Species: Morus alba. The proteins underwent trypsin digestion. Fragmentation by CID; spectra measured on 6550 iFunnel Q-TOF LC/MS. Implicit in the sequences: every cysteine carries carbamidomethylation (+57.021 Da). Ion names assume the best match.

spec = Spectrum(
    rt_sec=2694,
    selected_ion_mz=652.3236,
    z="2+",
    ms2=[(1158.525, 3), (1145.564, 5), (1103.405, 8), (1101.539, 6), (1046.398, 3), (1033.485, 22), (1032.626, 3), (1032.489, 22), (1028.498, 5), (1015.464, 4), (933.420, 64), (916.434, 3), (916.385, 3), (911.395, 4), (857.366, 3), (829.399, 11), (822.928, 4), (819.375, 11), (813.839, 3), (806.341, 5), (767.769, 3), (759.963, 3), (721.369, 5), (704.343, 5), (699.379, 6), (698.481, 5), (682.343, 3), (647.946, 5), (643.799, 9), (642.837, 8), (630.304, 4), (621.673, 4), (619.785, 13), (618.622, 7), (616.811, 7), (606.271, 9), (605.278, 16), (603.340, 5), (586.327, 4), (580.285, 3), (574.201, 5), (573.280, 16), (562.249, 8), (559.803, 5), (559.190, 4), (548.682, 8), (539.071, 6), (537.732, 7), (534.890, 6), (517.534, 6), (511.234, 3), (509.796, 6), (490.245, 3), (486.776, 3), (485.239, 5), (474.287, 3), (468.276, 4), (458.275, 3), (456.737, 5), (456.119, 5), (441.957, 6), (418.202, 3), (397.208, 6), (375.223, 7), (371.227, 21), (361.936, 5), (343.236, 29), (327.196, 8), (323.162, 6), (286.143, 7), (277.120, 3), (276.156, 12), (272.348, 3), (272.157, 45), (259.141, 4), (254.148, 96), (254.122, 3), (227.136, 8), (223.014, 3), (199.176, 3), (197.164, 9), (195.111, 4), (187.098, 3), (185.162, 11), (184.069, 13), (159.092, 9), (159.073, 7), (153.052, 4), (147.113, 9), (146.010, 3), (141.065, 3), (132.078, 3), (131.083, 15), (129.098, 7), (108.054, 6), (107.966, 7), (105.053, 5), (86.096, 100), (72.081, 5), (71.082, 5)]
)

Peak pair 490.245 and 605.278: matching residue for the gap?
The step is 115.033; aspartate (D) has residue mass 115.027 and matches it.

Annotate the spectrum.
y1 +K: 147.113
y2 +E: 276.156
y3 +V: 375.223
y4 +D: 490.245
y5 +D: 605.278
y6 +V: 704.343
y7 +D: 819.375
y8 +N: 933.420
y9 +V: 1032.489
y10 +L: 1145.564
y10^2: 573.280
y11^2 +S: 616.811
b2 +AS: 159.073
b3 +L: 272.157
b4 +V: 371.227
b7 +NDV: 699.379
b10 +DDV: 1028.498
y8-NH3: 916.385
y9-NH3: 1015.464
b2-H2O: 141.065
b3-H2O: 254.148
b7-NH3: 682.343
b9-H2O: 911.395
a2: 131.083
a4: 343.236
prec-NH3^2: 643.799
Imm-V: 72.081
Imm-L/I: 86.096
y9 isotope: 1033.485

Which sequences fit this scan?
ASLVNDVDDVEK
How sure: 0.99
Other possibilities: none found

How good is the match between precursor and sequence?
The expected m/z is 652.3224, making the error +1.8 ppm.

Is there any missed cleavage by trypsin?
Zero missed sites.

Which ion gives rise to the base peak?
That peak, m/z 86.096, is Imm-L/I: the immonium ion of leucine or isoleucine.